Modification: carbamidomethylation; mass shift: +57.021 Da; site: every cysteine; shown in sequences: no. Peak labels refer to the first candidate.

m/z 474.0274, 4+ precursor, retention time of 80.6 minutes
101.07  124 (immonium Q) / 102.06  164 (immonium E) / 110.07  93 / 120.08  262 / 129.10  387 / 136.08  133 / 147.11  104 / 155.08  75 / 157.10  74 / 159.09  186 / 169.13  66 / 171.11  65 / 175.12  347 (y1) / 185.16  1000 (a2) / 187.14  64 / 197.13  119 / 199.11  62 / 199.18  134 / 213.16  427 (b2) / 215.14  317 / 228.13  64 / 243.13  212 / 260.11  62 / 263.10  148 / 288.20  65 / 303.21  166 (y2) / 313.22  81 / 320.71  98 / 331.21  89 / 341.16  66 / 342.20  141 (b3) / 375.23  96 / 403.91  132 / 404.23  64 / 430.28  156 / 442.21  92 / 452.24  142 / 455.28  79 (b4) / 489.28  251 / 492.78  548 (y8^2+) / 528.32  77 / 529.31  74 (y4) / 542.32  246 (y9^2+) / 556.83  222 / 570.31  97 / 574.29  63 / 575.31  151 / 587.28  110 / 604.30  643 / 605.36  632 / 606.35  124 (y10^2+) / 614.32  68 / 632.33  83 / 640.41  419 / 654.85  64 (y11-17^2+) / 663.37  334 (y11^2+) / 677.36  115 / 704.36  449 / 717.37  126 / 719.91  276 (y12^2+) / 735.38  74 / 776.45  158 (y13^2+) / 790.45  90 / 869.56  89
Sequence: VLELLNQVGIREPEKR
Confidence: 0.99
PTMs: none; Formula: C83H145N25O25; Calculated mass: 1892.0843 Da; Precursor mass error: -2.0 ppm; Intensity explained: 36%; Backbone bonds with an ion: 10 of 15; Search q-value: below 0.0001; Precursor neutral mass: 1892.080 Da; Residues whose order the peaks leave open: V1-L2, G9-E12, P13-E14
Likely co-fragmented peptide: KAIFDEIDNSLR, 3+, precursor 474.25. Ions: 288.20 y2; 313.22 b3; 375.23 y3; 489.28 y4; 575.31 b5; 604.30 y5; 704.36 b6

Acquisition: enzyme=trypsin. Setup: Orbitrap Exploris 480, HCD.